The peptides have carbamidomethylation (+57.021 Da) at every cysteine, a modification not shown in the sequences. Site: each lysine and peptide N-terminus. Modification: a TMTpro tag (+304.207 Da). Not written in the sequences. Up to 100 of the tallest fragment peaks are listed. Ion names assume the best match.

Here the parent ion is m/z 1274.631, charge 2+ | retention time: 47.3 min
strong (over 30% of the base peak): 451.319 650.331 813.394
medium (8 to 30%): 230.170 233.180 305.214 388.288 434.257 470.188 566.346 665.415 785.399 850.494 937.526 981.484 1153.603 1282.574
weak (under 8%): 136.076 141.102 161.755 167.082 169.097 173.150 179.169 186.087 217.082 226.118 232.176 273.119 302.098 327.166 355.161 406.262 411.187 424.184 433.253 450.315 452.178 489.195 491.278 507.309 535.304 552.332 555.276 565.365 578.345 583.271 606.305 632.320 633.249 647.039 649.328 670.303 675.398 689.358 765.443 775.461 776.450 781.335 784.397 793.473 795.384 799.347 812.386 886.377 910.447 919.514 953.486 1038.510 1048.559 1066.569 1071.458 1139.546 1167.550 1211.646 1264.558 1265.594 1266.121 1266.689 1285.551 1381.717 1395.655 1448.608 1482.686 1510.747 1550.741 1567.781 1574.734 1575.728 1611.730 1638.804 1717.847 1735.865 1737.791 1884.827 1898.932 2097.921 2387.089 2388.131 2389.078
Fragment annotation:
* 451.319 = y1
* 566.346 = y2
* 665.415 = y3
* 793.473 = y4
* 850.494 = y5
* 937.526 = y6
* 1066.569 = y7
* 1153.603 = y8
* 1266.689 = y9
* 1381.717 = y10
* 1510.747 = y11
* 1567.781 = y12
* 784.397 = y12 2+
* 1638.804 = y13
* 1735.865 = y14
* 1898.932 = y15
* 434.257 = b1
* 535.304 = b2
* 650.331 = b3
* 813.394 = b4
* 910.447 = b5
* 981.484 = b6
* 1038.510 = b7
* 1167.550 = b8
* 1282.574 = b9
* 1395.655 = b10
* 1482.686 = b11
* 1611.730 = b12
* 775.461 = y4-H2O
* 776.450 = y4-NH3
* 919.514 = y6-H2O
* 1048.559 = y7-H2O
* 1550.741 = y12-NH3
* 1717.847 = y14-H2O
* 632.320 = b3-H2O
* 795.384 = b4-H2O
* 1264.558 = b9-H2O
* 406.262 = a1
* 507.309 = a2
* 785.399 = a4
* 953.486 = a6
* 1139.546 = a8
* 1266.121 = precursor-NH3 2+
* 141.102 = internal PA-CO
* 169.097 = internal PA
* 186.087 = internal GQ
* 217.082 = internal TD
* 226.118 = internal PAG
* 273.119 = internal SGQ
* 302.098 = internal GED
* 355.161 = internal PAGE
* 470.188 = internal PAGED
* 583.271 = internal PAGEDL
* 136.076 = immonium Y
* 305.214 = intact tag
Peptide call: ETDYPAGEDLSESGQVDK, probability 0.99
Calculated monoisotopic mass: 2547.2474 Da | Matched intensity: 80% | Cleavages seen: 17 of 17 | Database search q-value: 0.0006 | Residues the ladder does not order: none

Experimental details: Taxonomy: Homo sapiens. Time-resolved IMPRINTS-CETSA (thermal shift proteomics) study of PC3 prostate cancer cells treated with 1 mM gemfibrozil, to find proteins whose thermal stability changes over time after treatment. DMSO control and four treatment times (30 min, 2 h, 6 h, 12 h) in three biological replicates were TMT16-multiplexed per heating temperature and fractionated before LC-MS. Conditions of this sample: strain: PC3; fraction: 18. Proteolytic enzyme: trypsin. Tandem mass spectra were obtained on Q Exactive by means of HCD fragmentation.